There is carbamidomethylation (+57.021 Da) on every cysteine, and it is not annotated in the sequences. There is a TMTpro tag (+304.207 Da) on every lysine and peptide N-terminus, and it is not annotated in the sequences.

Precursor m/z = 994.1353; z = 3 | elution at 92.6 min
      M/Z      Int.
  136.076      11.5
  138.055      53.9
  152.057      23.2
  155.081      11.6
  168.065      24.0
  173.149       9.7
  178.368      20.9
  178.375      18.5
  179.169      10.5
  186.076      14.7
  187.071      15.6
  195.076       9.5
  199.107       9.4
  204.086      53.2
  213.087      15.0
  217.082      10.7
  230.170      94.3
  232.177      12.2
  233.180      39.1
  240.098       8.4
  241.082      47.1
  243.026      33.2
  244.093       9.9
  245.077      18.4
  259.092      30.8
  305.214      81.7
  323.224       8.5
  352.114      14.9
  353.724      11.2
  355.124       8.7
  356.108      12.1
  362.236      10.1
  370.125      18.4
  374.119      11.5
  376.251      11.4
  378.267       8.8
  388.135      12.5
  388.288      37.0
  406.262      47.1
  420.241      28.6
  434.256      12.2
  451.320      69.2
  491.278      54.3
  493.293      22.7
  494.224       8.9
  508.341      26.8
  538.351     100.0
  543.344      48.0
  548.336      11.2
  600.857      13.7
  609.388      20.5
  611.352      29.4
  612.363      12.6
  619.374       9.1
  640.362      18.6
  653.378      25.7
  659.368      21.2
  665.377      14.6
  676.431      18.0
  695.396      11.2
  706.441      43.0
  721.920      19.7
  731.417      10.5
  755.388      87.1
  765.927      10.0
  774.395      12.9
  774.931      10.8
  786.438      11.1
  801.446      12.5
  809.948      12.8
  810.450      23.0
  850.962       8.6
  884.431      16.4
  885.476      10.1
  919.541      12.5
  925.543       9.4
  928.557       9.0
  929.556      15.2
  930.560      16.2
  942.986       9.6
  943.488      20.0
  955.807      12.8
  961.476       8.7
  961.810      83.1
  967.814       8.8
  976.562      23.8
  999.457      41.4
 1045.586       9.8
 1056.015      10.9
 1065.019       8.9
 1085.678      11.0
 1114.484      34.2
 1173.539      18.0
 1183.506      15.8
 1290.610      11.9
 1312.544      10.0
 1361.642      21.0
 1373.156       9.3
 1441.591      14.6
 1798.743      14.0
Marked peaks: {"y(1)": 451.320, "y(2)": 538.351, "y(3)": 653.378, "y(4)": 1085.678, "y(4)²⁺": 543.344, "y(5)²⁺": 600.857, "y(6)²⁺": 665.377, "y(7)²⁺": 721.920, "y(8)²⁺": 786.438, "y(9)²⁺": 850.962, "b(1)": 406.262, "b(2)": 493.293, "b(3)": 640.362, "b(4)": 755.388, "b(5)": 884.431, "y(10)-H3PO4²⁺": 885.476, "y(11)-H3PO4²⁺": 942.986, "a(1)": 378.267, "a(3)": 612.363, "p-H3PO4³⁺": 961.476, "whole tag": 305.214, "y(11)-H3PO4²⁺+i": 943.488}
Candidate peptides:
1. TSFDENDS[+79.9663]EELEDKDSK - very likely
Modified residues: phosphorylation on S8
Formula: C104[13C]21H198N23[15N]6O51P
Error: -7.2 ppm
Matched intensity: 30%
Bond coverage: 14 of 16
Precursor neutral mass: 2979.384 Da

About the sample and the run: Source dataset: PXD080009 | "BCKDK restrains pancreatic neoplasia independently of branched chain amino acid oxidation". The sample is from Mus musculus. Sample details: material: pancreas tissue; extract: phosphopeptide enrichment (Fe-NTA). The peptides result from digestion with trypsin. Fragmentation by HCD; spectra measured on Orbitrap Fusion Lumos.